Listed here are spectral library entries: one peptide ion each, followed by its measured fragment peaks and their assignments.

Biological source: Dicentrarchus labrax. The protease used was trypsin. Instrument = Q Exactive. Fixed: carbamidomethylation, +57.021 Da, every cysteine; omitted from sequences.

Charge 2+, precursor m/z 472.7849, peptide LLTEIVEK
69.071  3
70.066  13
72.081  12 = imm(V)
74.061  3 = imm(T)
84.045  3 = imm(E-H2O)
84.081  8 = imm(K-NH3)
86.097  100 = imm(L/I)
92.486  1
101.071  1
102.055  3 = imm(E)
104.053  6
105.066  2
110.071  2
120.081  4
129.066  1
129.102  12 = y1-H2O
130.086  4 = y1-NH3
136.076  2
147.076  1
147.113  5 = y1
159.076  2
159.112  9
167.118  1
169.133  1
171.112  1
173.128  2
175.119  3
181.060  1
181.097  1
183.149  1
185.165  1 = IV-CO internal
187.107  1
187.144  2 = LT-CO internal
199.180  22 = a2
201.123  2 = VE-CO internal
203.102  1 = TE-CO internal
213.159  1 = IV internal
215.139  1 = LT internal
216.098  3
227.175  5 = b2
229.118  2 = VE internal
231.097  4 = TE internal
240.134  1
243.133  1 = EI internal
258.144  3 = y2-H2O
276.154  4 = y2
336.717  1
344.181  5 = LTE internal
367.215  1
375.224  3 = y3
389.249  1
443.250  1 = TEIV internal
488.307  3 = y4
502.297  1
531.295  2
536.318  1
615.383  1
617.349  2 = y5
672.427  4
718.395  7 = y6
728.466  2
ID confidence: firm

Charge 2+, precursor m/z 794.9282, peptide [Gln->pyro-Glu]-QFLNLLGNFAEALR
110.682  9
115.177  5
120.081  23 = imm(F)
140.644  5
151.357  6
156.360  5
162.517  5
172.787  5
175.119  23 = y1
183.113  8
200.140  11 = LN-CO internal
211.876  6
227.175  6 = LL internal
228.134  46 = LN internal
296.197  10
309.652  7
341.217  6 = LNL internal
344.196  6 = a3
359.240  13 = y3
372.191  23 = b3
441.212  18
456.192  6
458.240  8 = a4
461.802  6
475.059  7
486.235  36 = b4
488.288  6 = y4
502.096  6
536.268  6
559.318  8 = y5
575.973  6
599.319  49 = b5
615.279  9
706.389  9 = y6
820.431  7 = y7
820.659  6
821.430  10
860.430  8 = y8-NH3
877.451  100 = y8
942.420  7
990.538  55 = y9
1103.618  11 = y10
1172.545  7
ID confidence: firm

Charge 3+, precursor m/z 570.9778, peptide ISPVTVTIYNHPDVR
120.081  27
129.102  40
130.086  11
133.043  7
136.076  47 = imm(Y)
141.102  9
143.118  15
147.113  16
157.097  12 = SP-CO internal
157.133  7
169.134  86 = PV-CO internal
173.128  42 = a2
175.119  25 = y1
183.113  9 = b2-H2O
185.092  7 = SP internal
187.144  14 = TI-CO internal
197.128  40 = PV internal
199.181  14
200.139  12
201.123  34 = b2
215.139  10 = TI internal
219.115  6
221.129  7
226.119  9
227.175  9
247.112  7
257.161  6 = y2-NH3
258.145  6
274.187  100 = y2
280.165  18 = b3-H2O
283.344  6
284.161  16 = SPV internal
298.177  16 = b3
302.171  8 = TVT internal
346.180  6
369.251  6 = a4
379.234  7 = b4-H2O
397.244  8 = b4
450.719  8 = y7++
480.282  8 = b5-H2O
486.268  34 = y4
507.262  11 = y8++
534.251  9
539.294  15
579.325  9
623.326  15 = y5
630.358  6
643.314  13
657.844  15 = y11++
666.358  14
670.292  6
717.821  6
737.381  10
787.088  7
797.450  22
863.401  27
900.431  51 = y7
1013.518  17 = y8
1041.501  13
1114.567  34 = y9
1213.632  6 = y10
1314.664  7
1387.491  6
1454.104  6
ID confidence: firm

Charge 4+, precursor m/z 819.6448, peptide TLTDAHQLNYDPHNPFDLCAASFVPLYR
235.107  7 = SF internal
235.119  11 = PH internal
245.129  4 = PF internal
246.108  5
274.664  4 = y4++
286.140  8
288.134  4
298.140  4
321.155  6 = y2-NH3
338.182  6 = y2
349.162  10 = PHN internal
360.155  7 = PFD internal
433.209  5
451.267  3 = y3
531.291  12 = y4-NH3
548.319  100 = y4
563.286  3
639.309  6 = b6
647.387  46 = y5
675.368  4
708.309  16 = PHNPFD internal
767.369  10 = b7
775.346  4 = b20+++
788.452  5
794.455  40 = y6
810.876  5 = b14++
821.390  6
852.421  5
880.451  7 = b8
881.488  60 = y7
883.376  4
890.415  8
934.513  4 = y8-H2O
951.492  5
952.528  25 = y8
964.568  3
974.435  5
981.428  4
981.942  4 = b17-NH3++
990.445  24 = b17++
994.495  5 = b9
1006.546  4
1023.560  17 = y9
1046.988  9 = b18++
1058.449  8
1081.501  7
1082.000  10
1092.627  7
1131.611  4
1150.592  3
1151.583  5
1157.566  4 = b10
1192.525  4
1233.056  4 = b22-NH3++
1255.570  7 = b11-NH3
1272.586  47 = b11
1278.669  11 = y11-H2O
1279.655  7 = y11-NH3
1392.721  3
1393.706  4 = y12-H2O
1506.700  4 = b13
1507.693  4 = b13 isotope
1620.744  5 = b14
1621.748  7 = b14 isotope
ID confidence: firm

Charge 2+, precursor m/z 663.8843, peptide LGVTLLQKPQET
92.482  10
101.071  14 = imm(Q)
110.072  18
115.087  7
120.081  11
129.102  30
131.118  7
136.076  17
147.113  7
169.134  11
171.113  26 = b2
183.113  10 = VT-H2O internal
187.144  35 = TL-CO internal
197.128  8 = TL-H2O internal
198.123  7 = PQ-CO internal
199.180  12 = LL-CO internal
201.123  16 = VT internal
212.104  7
215.139  24 = TL internal
225.159  14
226.118  36 = PQ internal
227.175  8 = LL internal
231.098  19 = y2-H2O
239.150  18
239.175  9
240.134  36 = GVT-H2O internal
242.149  21 = LQ internal
257.160  17 = QK internal
258.145  22 = GVT internal
270.181  21 = b3
272.160  10
296.197  8
310.212  10 = TLL-H2O internal
322.187  11
328.223  13 = TLL internal
338.244  11
343.233  8 = a4
353.218  48 = b4-H2O
355.161  29 = PQE internal
359.155  9 = y3-H2O
367.234  16
370.245  10 = LQK internal
371.228  33 = b4
385.244  16
421.279  10
456.208  10 = y4-H2O
456.283  8 = TLLQ internal
456.318  16 = a5
457.192  11 = y4-NH3
465.246  7
466.302  29 = b5-H2O
474.219  100 = y4
480.318  10
484.312  16 = b5
584.302  9 = y5-H2O
602.314  60 = y5
712.360  13 = y6-H2O
713.347  14 = y6-NH3
730.373  24 = y6
787.086  8
843.454  48 = y7
939.515  7 = y8-NH3
956.537  19 = y8
1057.585  16 = y9
ID confidence: firm

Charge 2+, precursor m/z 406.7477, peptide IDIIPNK
60.045  1
69.071  5
69.690  1
70.030  1
70.066  7 = imm(P)
72.081  6
74.061  2
82.058  1
84.045  3
84.081  5 = imm(K-NH3)
86.097  100 = imm(L/I)
88.040  2 = imm(D)
90.056  1
92.482  3
102.055  2
104.053  1
110.072  3
120.066  3
120.081  5
129.102  6 = y1-H2O
141.102  1
143.118  3
143.234  1
144.565  1
147.113  3 = y1
157.134  2
159.092  1
169.134  2
175.119  2
183.113  6
183.149  1
196.767  1
199.180  1 = II-CO internal
201.123  13 = a2
212.103  7 = PN internal
227.176  1 = II internal
229.118  11 = b2
233.034  1
233.165  2
261.155  5 = y2
323.593  1
340.198  2 = y3-H2O
341.181  2 = y3-NH3
342.202  2 = b3
356.705  1
358.208  45 = y3
442.741  1
471.293  3 = y4
505.274  1
521.459  1
567.794  1
584.375  2 = y5
666.338  1
686.296  1
699.400  1 = y6
ID confidence: firm